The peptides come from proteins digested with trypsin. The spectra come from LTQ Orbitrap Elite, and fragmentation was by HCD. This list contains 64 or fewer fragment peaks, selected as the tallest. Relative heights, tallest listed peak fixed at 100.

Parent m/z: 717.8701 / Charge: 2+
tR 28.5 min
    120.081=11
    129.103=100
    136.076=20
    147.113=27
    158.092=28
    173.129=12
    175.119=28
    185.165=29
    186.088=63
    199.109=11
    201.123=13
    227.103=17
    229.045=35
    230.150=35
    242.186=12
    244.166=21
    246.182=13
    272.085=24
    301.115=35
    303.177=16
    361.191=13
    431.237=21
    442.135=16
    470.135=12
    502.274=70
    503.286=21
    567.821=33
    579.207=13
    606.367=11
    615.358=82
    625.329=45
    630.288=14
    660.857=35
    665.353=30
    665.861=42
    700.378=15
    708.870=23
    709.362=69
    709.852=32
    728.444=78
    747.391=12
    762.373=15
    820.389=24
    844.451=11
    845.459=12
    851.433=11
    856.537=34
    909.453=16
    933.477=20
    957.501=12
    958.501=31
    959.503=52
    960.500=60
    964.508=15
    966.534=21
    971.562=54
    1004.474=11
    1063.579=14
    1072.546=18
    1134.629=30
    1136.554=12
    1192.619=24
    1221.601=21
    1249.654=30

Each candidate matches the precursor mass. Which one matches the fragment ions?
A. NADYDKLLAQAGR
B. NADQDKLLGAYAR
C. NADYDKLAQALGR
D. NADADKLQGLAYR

Candidate A, NADYDKLLAQAGR.

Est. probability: 0.99
Annotated peaks:
136.076 → imm(Y)
158.092 → a(2)
175.119 → y(1)
186.088 → b(2)
242.186 → int. KL
301.115 → b(3)
303.177 → y(3)
431.237 → y(4)
502.274 → y(5)
567.821 → y(10)²⁺
579.207 → b(5)
615.358 → y(6)
625.329 → y(11)²⁺
660.857 → y(12)²⁺
708.870 → precursor-H2O²⁺
709.362 → precursor-NH3²⁺
728.444 → y(7)
820.389 → b(7)
856.537 → y(8)
933.477 → b(8)
971.562 → y(9)
1134.629 → y(10)
1249.654 → y(11)